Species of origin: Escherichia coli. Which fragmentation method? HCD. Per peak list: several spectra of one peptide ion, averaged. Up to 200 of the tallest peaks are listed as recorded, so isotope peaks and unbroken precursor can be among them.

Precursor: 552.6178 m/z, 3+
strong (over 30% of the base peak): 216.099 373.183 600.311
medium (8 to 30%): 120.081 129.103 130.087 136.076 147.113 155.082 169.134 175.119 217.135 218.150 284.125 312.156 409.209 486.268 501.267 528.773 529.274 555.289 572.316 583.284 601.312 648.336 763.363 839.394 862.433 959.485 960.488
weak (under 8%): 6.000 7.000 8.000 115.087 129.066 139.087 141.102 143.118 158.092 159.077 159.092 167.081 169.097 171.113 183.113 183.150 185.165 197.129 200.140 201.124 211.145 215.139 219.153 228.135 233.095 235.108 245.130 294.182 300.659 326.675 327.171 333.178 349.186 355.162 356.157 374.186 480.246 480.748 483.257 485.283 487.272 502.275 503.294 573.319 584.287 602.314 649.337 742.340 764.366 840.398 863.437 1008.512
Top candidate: RTDLNPPVDFPADAK, 0.99
Modified residues: none
Chemical formula: C73H114N20O24
Explained intensity: 75%
From protein: UDP-3-O-acyl-N-acetylglucosamine deacetylase (lpxC, P0A725)
Protein's organism: Escherichia coli
Stretches of unproven order: R1-D3, P11-A12
Explained peaks: y1 = 147.113, y2 = 218.150, y3 = 333.178, y5 = 501.267, y6 = 648.336, y7 = 763.363, y8 = 862.433, y9 = 959.485, y9 2+ = 480.246, y10 2+ = 528.773, b3 = 373.183, b4 = 486.268, b5 = 600.311, b5 2+ = 300.659, b6 2+ = 349.186, b9 = 1008.512, y1-H2O = 129.103, y1-NH3 = 130.087, y2-H2O = 200.140, y2-NH3 = 201.124, y5-H2O = 483.257, b3-NH3 = 356.157, b5-NH3 = 583.284, a5 = 572.316, internal PA-CO = 141.102, internal PA = 169.097, internal PV-CO = 169.134, internal PV = 197.129, internal FP-CO = 217.135, internal LN = 228.135, internal FP = 245.130, internal PAD = 284.125, internal PPV = 294.182, internal PVD = 312.156, internal PADA = 355.162, internal PPVD = 409.209, F immonium = 120.081, y2 iso1 = 219.153, b3 iso1 = 374.186, y9 2+ iso1 = 480.748, b4 iso1 = 487.272, y5 iso1 = 502.275, y10 2+ iso1 = 529.274, a5 iso1 = 573.319, b5-NH3 iso1 = 584.287, b5 iso1 = 601.312, b5 iso2 = 602.314, y6 iso1 = 649.337, y7 iso1 = 764.366, y8 iso1 = 863.437, y9 iso1 = 960.488